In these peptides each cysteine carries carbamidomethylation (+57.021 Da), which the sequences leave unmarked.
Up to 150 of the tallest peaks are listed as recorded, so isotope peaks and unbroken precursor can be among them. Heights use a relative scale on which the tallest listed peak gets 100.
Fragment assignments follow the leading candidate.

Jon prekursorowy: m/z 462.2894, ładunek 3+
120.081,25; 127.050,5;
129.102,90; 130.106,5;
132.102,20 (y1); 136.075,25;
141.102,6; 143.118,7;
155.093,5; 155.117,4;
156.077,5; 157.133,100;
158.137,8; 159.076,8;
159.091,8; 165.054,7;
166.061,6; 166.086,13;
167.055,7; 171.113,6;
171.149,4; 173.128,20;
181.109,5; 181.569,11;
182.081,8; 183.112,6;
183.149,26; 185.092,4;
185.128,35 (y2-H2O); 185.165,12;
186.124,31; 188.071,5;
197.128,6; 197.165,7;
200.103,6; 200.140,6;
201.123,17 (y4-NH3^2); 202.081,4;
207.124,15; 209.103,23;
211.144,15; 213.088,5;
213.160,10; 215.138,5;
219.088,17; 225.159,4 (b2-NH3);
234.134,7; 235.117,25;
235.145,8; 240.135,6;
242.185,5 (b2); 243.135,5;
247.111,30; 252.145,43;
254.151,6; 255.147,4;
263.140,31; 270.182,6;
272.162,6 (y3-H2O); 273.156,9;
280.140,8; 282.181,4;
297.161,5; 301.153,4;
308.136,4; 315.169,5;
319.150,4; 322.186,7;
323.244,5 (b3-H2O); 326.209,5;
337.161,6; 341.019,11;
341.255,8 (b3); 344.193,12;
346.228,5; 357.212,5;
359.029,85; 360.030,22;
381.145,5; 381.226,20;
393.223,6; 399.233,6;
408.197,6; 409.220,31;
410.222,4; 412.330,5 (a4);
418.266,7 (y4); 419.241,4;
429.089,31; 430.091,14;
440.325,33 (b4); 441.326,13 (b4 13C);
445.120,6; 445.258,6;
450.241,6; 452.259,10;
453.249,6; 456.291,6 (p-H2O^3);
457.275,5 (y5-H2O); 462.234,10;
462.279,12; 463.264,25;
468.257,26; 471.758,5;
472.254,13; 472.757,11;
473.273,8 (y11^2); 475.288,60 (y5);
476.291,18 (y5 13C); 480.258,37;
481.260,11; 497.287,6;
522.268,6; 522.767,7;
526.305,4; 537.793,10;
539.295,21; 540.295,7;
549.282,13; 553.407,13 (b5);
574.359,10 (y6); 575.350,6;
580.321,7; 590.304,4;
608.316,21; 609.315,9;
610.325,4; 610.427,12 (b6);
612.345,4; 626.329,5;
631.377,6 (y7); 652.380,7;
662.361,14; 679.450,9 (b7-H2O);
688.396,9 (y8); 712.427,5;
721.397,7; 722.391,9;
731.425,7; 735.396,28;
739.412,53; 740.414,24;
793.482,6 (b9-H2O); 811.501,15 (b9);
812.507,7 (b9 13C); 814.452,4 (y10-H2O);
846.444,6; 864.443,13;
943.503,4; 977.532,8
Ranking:
* KLVVLGSGGVGKSAL [99%]
Monoisotopic mass: 1383.8449 Da | Explained intensity: 18% | Neutral mass: 1383.846 Da

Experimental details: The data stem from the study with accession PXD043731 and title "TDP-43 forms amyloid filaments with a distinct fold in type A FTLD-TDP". Sample from Homo sapiens. The study determines cryo-EM structures of assembled TDP-43 filaments from prefrontal cortex of individuals with type A FTLD-TDP. Mass spectrometry of the sarkosyl-insoluble, pronase-treated filament fraction was used to identify post-translational modifications of assembled TDP-43. The two runs are STAGE-tip fractions of chymotryptic digests; there is no control group. Proteolysis was carried out with chymotrypsin. How were the spectra acquired? On Orbitrap Eclipse, using HCD.